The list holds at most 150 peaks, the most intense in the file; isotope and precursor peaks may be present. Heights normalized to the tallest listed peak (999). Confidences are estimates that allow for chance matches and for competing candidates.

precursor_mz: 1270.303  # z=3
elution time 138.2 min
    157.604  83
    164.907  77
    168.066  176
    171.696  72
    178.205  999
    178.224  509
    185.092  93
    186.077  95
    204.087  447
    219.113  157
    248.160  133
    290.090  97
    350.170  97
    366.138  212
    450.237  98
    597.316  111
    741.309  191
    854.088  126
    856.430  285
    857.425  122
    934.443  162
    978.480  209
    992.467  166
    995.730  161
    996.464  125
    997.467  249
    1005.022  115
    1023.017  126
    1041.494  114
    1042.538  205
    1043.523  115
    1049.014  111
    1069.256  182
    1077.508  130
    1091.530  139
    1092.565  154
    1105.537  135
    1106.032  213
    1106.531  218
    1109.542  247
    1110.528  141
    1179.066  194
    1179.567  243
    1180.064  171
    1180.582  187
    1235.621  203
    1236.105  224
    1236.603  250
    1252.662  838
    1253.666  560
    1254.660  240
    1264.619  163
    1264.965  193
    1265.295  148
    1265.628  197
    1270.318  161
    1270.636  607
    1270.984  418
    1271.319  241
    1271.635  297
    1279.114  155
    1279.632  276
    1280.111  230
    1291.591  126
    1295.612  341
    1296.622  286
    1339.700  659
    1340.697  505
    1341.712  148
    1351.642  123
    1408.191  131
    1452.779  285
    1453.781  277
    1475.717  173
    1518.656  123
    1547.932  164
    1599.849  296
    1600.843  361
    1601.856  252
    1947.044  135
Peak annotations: 219.113: b2+ | 248.160: y2+ | 350.170: int TTF | 450.237: y4+ | 597.316: y5+ | 856.430: y8+ | 934.443: b16++ | 996.464: b8+ | 1042.538: y10+ | 1091.530: b9-H2O+ | 1105.537: b19++ | 1106.032: b19++ iso1 | 1106.531: b19++ iso2 | 1109.542: b9+ | 1179.066: b20++ | 1179.567: b20++ iso1 | 1180.064: b20++ iso2 | 1235.621: b21++ | 1252.662: y12+ | 1253.666: y12+ iso1 | 1254.660: y12+ iso2 | 1264.619: prec-NH3+++ | 1279.114: b22++ | 1295.612: b11+ | 1296.622: b11+ iso1 | 1339.700: y13+ | 1340.697: y13+ iso1 | 1341.712: y13+ iso2 | 1452.779: y14+ | 1453.781: y14+ iso1 | 1599.849: y15+ | 1600.843: y15+ iso1 | 1601.856: y15+ iso2
First choice: FATTFYQHLADSKNDKDNIFLSPLSVSTAFAMTK (fairly high, 90%)
PTMs: none | Matched intensity: 47% | Bonds covered: 14 of 33 | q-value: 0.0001 | Precursor neutral mass: 3807.887 Da | Order taken from the database: F1-A2, T3-H8, A10-D11, S12-K16, D17-I19, P23-L24, S25-V26, S27-A29, A31-M32, T33-K34

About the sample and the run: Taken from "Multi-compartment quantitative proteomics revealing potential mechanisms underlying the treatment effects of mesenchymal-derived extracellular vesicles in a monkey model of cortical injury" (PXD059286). The biological source of the sample is Macaca mulatta. Sample conditions: material: depleted plasma; health: cortical injury of primary motor cortex; time: 14 days after injury (before second infusion). The sample was digested using trypsin. Instrument: Orbitrap Fusion Lumos; fragmentation: HCD.